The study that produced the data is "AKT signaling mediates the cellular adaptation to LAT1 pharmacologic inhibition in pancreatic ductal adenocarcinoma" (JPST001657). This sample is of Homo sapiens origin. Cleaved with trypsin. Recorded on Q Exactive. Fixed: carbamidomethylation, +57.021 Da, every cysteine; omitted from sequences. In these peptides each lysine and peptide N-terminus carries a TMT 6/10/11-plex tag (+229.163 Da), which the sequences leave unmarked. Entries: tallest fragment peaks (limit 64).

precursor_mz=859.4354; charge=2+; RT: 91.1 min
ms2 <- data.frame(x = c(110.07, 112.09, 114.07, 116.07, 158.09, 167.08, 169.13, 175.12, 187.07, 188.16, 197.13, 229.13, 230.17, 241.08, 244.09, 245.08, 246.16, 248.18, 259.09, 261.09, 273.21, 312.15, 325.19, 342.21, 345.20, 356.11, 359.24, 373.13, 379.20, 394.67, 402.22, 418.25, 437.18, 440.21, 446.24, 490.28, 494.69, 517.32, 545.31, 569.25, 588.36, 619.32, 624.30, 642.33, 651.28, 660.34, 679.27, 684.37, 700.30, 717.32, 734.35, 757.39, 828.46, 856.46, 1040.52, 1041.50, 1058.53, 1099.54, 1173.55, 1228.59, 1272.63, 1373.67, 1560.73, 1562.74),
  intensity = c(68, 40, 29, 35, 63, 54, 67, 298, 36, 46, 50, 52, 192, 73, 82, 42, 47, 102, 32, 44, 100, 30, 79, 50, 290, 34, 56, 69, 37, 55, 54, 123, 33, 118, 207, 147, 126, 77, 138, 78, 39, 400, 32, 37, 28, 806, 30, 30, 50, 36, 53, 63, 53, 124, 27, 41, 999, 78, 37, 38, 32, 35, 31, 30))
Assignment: DTVDPVQDEMLAR (confidence 0.99)
PTMs: only the fixed ones; Elemental formula: C69[13C]4H121N18[15N]O26S; Monoisotopic mass: 1716.8555 Da; Precursor mass error: +0.4 ppm; Matched intensity: 83%; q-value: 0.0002; Protein: DNA replication licensing factor MCM2 (MCM2, P49736); Protein's organism: Homo sapiens; Stretches of unproven order: none
Interpreted peaks: 112.09 [imm(R-NH3)], 158.09 [y1-NH3], 169.13 [int(PV-CO)], 175.12 [y1], 197.13 [int(PV)], 229.13 [y2-NH3], 230.17 [cleaved tag], 244.09 [int(QD)], 245.08 [int(DE)], 246.16 [y2], 261.09 [int(EM)], 312.15 [int(VDP)], 325.19 [int(PVQ)], 342.21 [y3-NH3], 345.20 [b1], 359.24 [y3], 373.13 [int(QDE)], 418.25 [a2], 440.21 [int(DPVQ)], 446.24 [b2], 490.28 [y4], 517.32 [a3], 545.31 [b3], 569.25 [int(PVQDE)], 619.32 [y5], 642.33 [b4-H2O], 660.34 [b4], 700.30 [int(PVQDEM)], 717.32 [y6-NH3], 734.35 [y6], 757.39 [b5], 828.46 [a6], 856.46 [b6], 1040.52 [y9-H2O], 1041.50 [y9-NH3], 1058.53 [y9], 1099.54 [b8], 1173.55 [y10], 1228.59 [b9], 1272.63 [y11], 1373.67 [y12]